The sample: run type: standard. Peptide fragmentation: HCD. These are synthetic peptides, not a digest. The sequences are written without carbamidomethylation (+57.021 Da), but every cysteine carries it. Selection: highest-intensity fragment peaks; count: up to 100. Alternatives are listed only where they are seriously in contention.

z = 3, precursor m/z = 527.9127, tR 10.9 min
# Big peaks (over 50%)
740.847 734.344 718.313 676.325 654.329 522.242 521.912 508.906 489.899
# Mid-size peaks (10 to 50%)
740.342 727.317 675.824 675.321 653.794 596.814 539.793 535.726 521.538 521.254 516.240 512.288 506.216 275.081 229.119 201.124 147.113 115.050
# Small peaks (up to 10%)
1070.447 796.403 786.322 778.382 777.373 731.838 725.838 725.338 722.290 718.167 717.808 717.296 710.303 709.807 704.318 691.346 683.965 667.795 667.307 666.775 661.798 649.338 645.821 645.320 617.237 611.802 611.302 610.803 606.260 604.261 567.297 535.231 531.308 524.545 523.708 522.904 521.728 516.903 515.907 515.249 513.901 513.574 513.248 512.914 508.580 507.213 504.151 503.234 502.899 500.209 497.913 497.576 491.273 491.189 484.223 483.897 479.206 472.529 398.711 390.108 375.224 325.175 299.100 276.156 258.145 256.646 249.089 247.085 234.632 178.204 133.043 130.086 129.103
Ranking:
1. GGCDNPGKFHHVEK (0.99)
Monoisotopic mass: 1580.7154 Da
Mass error: +0.5 ppm
Ion assignments: 115.050: b2, 129.103: y1-H2O, 130.086: y1-NH3, 133.043: imm(C(cam)), 147.113: y1, 201.124: internal VE-CO, 229.119: internal VE, 247.085: a3, 256.646: y4++, 258.145: y2-H2O, 275.081: b3, 276.156: y2, 325.175: y5++, 375.224: y3, 390.108: b4, 398.711: y6++, 489.899: y12+++, 503.234: internal HHVE, 504.151: b5, 508.906: y13+++, 512.288: y4, 521.912: p-H2O+++, 522.242: p-NH3+++, 535.726: b10++, 539.793: y9++, 596.814: y10++, 604.261: b11++, 645.320: y11-H2O++, 645.821: y11-NH3++, 649.338: y5, 653.794: b12++, 654.329: y11++, 718.313: b13++, 725.338: y12-H2O++, 725.838: y12-NH3++, 734.344: y12++, 786.322: b8, 796.403: y6, 1070.447: b10